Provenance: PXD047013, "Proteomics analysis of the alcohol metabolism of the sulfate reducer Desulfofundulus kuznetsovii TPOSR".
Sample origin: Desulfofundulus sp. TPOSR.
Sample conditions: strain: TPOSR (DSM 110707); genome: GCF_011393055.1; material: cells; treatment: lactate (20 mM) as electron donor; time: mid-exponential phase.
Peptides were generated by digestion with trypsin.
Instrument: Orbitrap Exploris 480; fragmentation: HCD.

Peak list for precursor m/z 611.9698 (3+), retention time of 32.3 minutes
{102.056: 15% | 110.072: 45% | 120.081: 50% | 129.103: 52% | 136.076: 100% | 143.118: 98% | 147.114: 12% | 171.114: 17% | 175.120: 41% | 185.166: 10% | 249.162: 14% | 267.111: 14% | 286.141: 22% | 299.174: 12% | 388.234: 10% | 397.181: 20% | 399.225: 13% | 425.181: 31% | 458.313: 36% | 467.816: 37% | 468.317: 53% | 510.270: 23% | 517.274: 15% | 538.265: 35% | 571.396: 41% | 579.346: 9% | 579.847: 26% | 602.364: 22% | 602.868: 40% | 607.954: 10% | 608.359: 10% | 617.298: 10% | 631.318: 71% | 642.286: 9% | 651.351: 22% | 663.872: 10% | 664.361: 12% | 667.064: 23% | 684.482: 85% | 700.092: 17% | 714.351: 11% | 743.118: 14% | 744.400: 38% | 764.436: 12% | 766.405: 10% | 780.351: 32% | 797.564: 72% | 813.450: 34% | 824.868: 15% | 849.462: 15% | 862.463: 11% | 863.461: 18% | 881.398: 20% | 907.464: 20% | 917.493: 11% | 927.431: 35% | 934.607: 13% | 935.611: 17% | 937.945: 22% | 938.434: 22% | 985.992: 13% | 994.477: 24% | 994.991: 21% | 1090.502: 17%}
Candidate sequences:
- KFDPEYFYINEVNR | 0.99
PTMs: none
Chemical formula: C86H120N20O25
Error: +7.7 ppm
Intensity explained: 29%
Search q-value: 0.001
Fragment assignments:
102.056 Imm-E
120.081 Imm-F
136.076 Imm-Y
175.120 y(1)
388.234 y(3)
517.274 y(4)
538.265 internal FYIN
617.298 b(5)
631.318 y(5)
744.400 y(6)
780.351 b(6)
907.464 y(7)
927.431 b(7)
1090.502 b(8)